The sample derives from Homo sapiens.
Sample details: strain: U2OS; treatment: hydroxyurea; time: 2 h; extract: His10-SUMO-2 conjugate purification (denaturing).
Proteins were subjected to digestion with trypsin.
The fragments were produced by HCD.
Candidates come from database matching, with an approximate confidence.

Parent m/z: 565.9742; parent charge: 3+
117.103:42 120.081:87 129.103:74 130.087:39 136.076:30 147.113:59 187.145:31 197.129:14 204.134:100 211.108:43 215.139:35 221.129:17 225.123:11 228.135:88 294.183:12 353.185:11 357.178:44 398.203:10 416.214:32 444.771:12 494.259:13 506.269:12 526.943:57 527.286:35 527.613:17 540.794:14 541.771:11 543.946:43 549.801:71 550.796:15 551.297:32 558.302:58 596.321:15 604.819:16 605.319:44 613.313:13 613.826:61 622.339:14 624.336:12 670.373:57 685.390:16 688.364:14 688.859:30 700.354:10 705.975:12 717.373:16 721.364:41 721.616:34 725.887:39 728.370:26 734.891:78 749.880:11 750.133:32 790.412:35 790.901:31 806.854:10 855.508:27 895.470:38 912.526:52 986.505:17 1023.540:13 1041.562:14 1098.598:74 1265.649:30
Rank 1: VQELQGEGGIRLPN[+0.9840]GK 0.99
Modifications: deamidation on N14
Protein's organism: Homo sapiens
Precursor neutral mass: 1694.901 Da
Order taken from the database: V1-Q2, G9-I10, R11-L12, P13-N14
Annotated peaks: y2 at 204.134, b2 at 228.135, y14++ at 734.891, y11 at 1098.598, y1-H2O at 129.103, y11++ at 549.801, y12++ at 613.826, y1 at 147.113, y13++ at 670.373, y9 at 912.526, b3 at 357.178, y12-NH3++ at 605.319, b2-NH3 at 211.108, y14-H2O++ at 725.887, y1-NH3 at 130.087, y15-NH3++ at 790.412, y4 at 416.214, y8 at 855.508, y12-H2O++ at 604.819, y6 at 685.390, y10 at 1041.562, y11-H2O++ at 540.794, y4-H2O at 398.203